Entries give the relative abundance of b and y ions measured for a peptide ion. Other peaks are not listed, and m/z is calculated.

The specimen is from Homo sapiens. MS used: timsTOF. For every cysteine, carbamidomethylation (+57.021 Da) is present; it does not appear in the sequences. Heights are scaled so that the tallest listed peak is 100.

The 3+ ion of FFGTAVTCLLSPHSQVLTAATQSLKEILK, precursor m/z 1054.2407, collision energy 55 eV
352.166 45 b3
373.281 20 y3
502.324 17 y4
524.250 100 b5
601.361 43 y11^2+
623.319 26 b6
630.419 36 y5
830.535 15 y7
884.397 43 b8
958.593 18 y8
982.562 20 y18^2+
997.481 40 b9
1051.541 20 b20^2+
1059.641 46 y9
1130.678 24 y10
1139.162 22 y21^2+
1201.715 25 y11
1269.702 22 y23^2+
1319.236 34 y24^2+

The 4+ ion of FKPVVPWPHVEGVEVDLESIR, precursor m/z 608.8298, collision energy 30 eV
375.235 100 y3
504.278 42 y4
571.360 58 b5
594.340 77 b10^2+
617.362 77 y5
732.389 38 y6
736.906 82 b13^2+
908.475 58 b16^2+
1073.054 75 b19^2+

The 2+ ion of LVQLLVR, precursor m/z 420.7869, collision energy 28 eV
274.187 25 y2
341.218 25 b3
387.271 27 y3
454.302 22 b4
500.355 45 y4
628.414 100 y5
727.482 37 y6

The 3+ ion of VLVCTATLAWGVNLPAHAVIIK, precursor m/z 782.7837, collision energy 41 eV
213.160 67 b2
260.197 75 y2
373.281 57 y3
424.771 100 y8^2+
472.259 23 b4
543.386 79 y5
587.869 60 y11^2+
616.380 72 y12^2+
680.445 10 y6
709.419 69 y13^2+
744.938 83 y14^2+
745.391 31 b7
751.482 40 y7
848.535 69 y8
887.522 52 y17^2+
929.512 44 b9
961.619 63 y9
1018.062 41 y19^2+
1075.662 35 y10
1115.592 40 b10
1174.731 35 y11
1231.752 48 y12

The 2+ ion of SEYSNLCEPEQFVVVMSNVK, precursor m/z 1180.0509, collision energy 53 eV
360.224 31 y3
447.256 26 y4
578.297 51 y5
581.220 32 b5
677.365 38 y6
694.304 100 b6
776.433 69 y7
854.335 22 b7
875.502 15 y8
983.378 33 b8
1022.570 41 y9
1376.724 32 y12
1505.767 18 y13

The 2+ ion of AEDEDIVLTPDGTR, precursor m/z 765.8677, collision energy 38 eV
201.087 61 b2
545.268 68 y5
560.183 53 b5
646.315 100 y6
673.268 49 b6
759.400 73 y7
772.336 39 b7
858.468 71 y8

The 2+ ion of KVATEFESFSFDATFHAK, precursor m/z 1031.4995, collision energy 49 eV
502.277 62 y4
529.298 38 b5
674.362 64 y6
676.366 50 b6
805.409 100 b7
1023.489 31 y9
1039.510 58 b9

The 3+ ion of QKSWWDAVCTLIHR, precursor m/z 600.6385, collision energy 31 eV
425.262 84 y3
449.750 100 y7^2+
639.394 61 y5
799.424 55 y6
813.398 78 b13^2+
898.493 72 y7
902.416 34 b7

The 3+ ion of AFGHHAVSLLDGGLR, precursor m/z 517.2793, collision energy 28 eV
311.148 32 b6^2+
360.682 39 b7^2+
402.246 66 y4
404.198 23 b8^2+
413.193 2 b4
460.741 25 b9^2+
517.273 100 y5
517.283 13 b10^2+
550.252 31 b5
569.322 26 y11^2+
621.289 54 b6
630.357 28 y6
637.852 15 y12^2+
666.363 21 y13^2+
688.359 18 b14^2+
720.358 32 b7
739.897 28 y14^2+
743.441 8 y7
807.390 56 b8
830.473 62 y8
920.474 20 b9
929.541 9 y9
1000.579 27 y10
1033.558 12 b10

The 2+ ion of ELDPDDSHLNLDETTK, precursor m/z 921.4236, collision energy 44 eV
478.251 69 y4
570.241 54 b5
593.278 57 y5
685.268 26 b6
706.362 100 y6
820.405 44 y7
909.358 9 b8
933.489 74 y8
1022.443 36 b9
1070.548 35 y9
1364.596 86 b12

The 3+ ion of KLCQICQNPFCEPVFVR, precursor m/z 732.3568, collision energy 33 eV
402.217 80 b3
421.256 43 y3
523.250 71 b8^2+
571.776 28 b9^2+
575.789 78 y9^2+
617.377 67 y5
643.360 50 b5
746.420 32 y6
803.390 48 b6
906.450 100 y7
1045.492 12 b8
1053.519 28 y8
1150.571 19 y9

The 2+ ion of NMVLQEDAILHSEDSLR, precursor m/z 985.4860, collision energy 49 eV
175.119 81 y1
246.091 29 b2
345.159 60 b3
375.235 31 y3
458.243 26 b4
490.262 100 y4
586.302 36 b5
619.305 45 y5
706.337 51 y6
843.396 24 y7
956.480 64 y8
1140.601 28 y10
1384.670 61 y12
1625.813 24 y14

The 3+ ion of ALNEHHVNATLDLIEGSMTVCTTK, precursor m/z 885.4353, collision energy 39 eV
351.670 24 b6^2+
458.225 38 b8^2+
509.239 41 y4
544.268 56 b10^2+
565.273 22 b5
600.810 37 b11^2+
608.307 34 y5
613.791 23 y11^2+
658.323 60 b12^2+
670.333 31 y12^2+
702.332 29 b6
709.355 44 y6
714.865 100 b13^2+
771.407 27 b14^2+
784.389 24 y14^2+
801.400 16 b7
835.928 47 b15^2+
840.395 19 y7
864.439 26 b16^2+
915.443 19 b8
927.427 23 y8
927.453 18 y17^2+
973.475 35 b18^2+
984.449 17 y9
986.480 8 b9
1087.528 12 b10
1113.491 34 y10
1226.576 7 y11
1315.639 18 b12